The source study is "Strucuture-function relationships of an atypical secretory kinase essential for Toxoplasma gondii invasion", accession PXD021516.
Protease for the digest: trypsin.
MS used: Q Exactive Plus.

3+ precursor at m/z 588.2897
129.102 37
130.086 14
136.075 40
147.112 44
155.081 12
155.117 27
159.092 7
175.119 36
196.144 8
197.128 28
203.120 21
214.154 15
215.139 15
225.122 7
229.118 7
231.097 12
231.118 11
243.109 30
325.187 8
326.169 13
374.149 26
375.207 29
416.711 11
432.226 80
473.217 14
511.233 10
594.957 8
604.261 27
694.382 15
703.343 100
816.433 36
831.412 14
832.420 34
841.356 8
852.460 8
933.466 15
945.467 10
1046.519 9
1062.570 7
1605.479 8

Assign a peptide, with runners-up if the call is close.
VMNQMLTEIDGVGPMK
ID confidence: very high, 99%
Lower-ranked matches: none

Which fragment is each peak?
147.112 = y1 | 375.207 = y3 | 432.226 = y4 | 703.343 = y7 | 816.433 = y8 | 945.467 = y9 | 1046.519 = y10 | 231.118 = b2 | 473.217 = b4 | 604.261 = b5 | 129.102 = y1-H2O | 130.086 = y1-NH3 | 203.120 = a2 | 155.081 = internal GP | 197.128 = internal LT-H2O | 215.139 = internal LT | 229.118 = internal ID | 231.097 = internal TE | 243.109 = internal NQ | 374.149 = internal MNQ

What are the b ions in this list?
b2, b4 and b5.

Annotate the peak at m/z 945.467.
That peak, m/z 945.467, is y9: the last 9 residues (EIDGVGPMK), charge 1+.

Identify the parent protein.
Cell division protein CDC48CY (TGGT1_273090, A0A125YX44), residues 606 to 621.

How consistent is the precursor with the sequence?
Calculated m/z 588.2894 implies an error of +0.5 ppm.